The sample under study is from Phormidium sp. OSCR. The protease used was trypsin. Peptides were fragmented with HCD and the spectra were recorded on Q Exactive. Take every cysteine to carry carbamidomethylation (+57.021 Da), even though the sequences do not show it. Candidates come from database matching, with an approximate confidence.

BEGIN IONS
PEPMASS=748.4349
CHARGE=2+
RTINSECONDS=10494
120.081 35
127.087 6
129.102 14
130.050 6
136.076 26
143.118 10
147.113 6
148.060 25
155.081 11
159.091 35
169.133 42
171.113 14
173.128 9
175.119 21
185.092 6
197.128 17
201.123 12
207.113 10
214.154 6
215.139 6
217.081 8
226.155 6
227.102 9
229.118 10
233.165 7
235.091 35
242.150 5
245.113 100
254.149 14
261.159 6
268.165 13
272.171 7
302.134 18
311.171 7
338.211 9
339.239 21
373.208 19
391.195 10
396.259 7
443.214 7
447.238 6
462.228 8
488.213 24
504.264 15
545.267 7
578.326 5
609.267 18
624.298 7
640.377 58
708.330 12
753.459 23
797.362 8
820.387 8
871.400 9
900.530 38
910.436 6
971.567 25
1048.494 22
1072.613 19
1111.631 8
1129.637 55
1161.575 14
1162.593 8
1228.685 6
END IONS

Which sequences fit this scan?
LGPVGTAFLPSALPR
Confidence in the match: 99%

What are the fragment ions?
y1 at 175.119, y2 at 272.171, y6 at 640.377, y7 at 753.459, y8 at 900.530, y9 at 971.567, y10 at 1072.613, y11 at 1129.637, b2 at 171.113, b3 at 268.165, b7-H2O at 578.326, a2 at 143.118, int(GPV) at 254.149, int(GPVG) at 311.171, F immonium at 120.081

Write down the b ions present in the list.
b2 and b3.

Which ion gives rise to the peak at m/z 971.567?
Ion: y9. m/z: 971.567. Corresponds to the last 9 residues (AFLPSALPR), charge 1+.

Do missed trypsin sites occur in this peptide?
No site was missed.